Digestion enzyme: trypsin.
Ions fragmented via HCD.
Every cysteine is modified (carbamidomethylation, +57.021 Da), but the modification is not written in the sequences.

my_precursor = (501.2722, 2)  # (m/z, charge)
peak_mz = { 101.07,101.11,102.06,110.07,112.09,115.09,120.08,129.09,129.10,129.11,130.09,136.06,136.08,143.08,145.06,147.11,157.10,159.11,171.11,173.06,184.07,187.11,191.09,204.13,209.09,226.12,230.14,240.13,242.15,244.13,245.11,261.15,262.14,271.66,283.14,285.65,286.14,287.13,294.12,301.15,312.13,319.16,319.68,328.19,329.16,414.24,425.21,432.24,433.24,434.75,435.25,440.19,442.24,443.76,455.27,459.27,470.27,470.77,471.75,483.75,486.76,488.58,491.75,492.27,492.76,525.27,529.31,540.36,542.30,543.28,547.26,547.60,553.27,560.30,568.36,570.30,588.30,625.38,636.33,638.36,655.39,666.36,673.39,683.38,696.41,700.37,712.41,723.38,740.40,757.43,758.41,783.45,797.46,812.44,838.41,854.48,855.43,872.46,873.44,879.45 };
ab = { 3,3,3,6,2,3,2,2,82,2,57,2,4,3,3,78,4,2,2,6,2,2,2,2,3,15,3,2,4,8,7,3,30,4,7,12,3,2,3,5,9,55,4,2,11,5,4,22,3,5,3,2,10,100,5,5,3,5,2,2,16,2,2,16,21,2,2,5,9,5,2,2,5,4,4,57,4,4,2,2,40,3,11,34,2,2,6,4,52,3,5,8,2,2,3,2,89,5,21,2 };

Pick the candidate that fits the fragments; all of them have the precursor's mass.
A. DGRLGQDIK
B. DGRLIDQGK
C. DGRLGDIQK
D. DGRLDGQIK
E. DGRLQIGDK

Final answer: E, DGRLQIGDK. The b and y ion matches total 8 for A, 9 for B, 8 for C, 8 for D and 15 for E.

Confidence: 0.99
Fragment ions: Imm-Q at 101.07, Imm-K at 101.11, Imm-R-NH3 at 112.09, y1-H2O at 129.10, Imm-R at 129.11, y1-NH3 at 130.09, a2 at 145.06, y1 at 147.11, int IG at 171.11, b2 at 173.06, int LQ at 242.15, y2-H2O at 244.13, y2-NH3 at 245.11, y2 at 262.14, b5²⁺ at 285.65, int IGD at 286.14, y3-H2O at 301.15, b3-NH3 at 312.13, y3 at 319.16, y6-H2O²⁺ at 328.19, b3 at 329.16, b4-NH3 at 425.21, y4 at 432.24, y8-H2O²⁺ at 434.75, y8-NH3²⁺ at 435.25, b4 at 442.24, y8²⁺ at 443.76, int GRLQ at 455.27, parent-H2O²⁺ at 492.27, parent-NH3²⁺ at 492.76, a5 at 542.30, y5-NH3 at 543.28, b5-NH3 at 553.27, y5 at 560.30, b5 at 570.30, a6 at 655.39, b6-NH3 at 666.36, y6 at 673.39, b6 at 683.38, a7 at 712.41, b7-NH3 at 723.38, b7 at 740.40, b8 at 855.43